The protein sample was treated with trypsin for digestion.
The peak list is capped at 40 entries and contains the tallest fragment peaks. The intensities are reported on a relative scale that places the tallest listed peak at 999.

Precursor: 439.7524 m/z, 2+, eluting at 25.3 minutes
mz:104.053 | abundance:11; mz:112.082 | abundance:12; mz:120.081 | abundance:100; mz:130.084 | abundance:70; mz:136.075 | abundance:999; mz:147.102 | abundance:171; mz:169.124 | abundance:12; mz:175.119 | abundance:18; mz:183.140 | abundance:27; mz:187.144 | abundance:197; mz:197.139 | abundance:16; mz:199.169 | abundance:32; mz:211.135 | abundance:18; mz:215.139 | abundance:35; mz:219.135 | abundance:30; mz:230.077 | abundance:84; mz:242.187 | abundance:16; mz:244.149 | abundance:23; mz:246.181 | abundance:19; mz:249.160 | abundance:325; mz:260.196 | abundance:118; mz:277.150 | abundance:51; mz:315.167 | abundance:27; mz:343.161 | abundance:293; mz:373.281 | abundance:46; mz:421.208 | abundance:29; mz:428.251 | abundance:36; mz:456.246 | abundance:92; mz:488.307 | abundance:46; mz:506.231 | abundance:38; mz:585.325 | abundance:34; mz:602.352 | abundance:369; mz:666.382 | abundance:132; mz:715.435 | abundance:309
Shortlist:
  YLNDIIK - confident, 98%
Molecular formula: C41H67N9O12
Theoretical neutral mass: 877.4909 Da
Mass error: -0.8 ppm
Backbone bonds with an ion: 5 of 6
Order taken from the database: I6-K7
Annotated peaks: Imm-Y 136.075 | y5 602.352 | a2 249.160 | y6 715.435 | int LND 343.161 | y2 260.196 | int LNDI 456.246 | int ND 230.077 | y1-NH3 130.084 | y4 488.307 | y3 373.281 | y5-NH3 585.325 | y2-H2O 242.187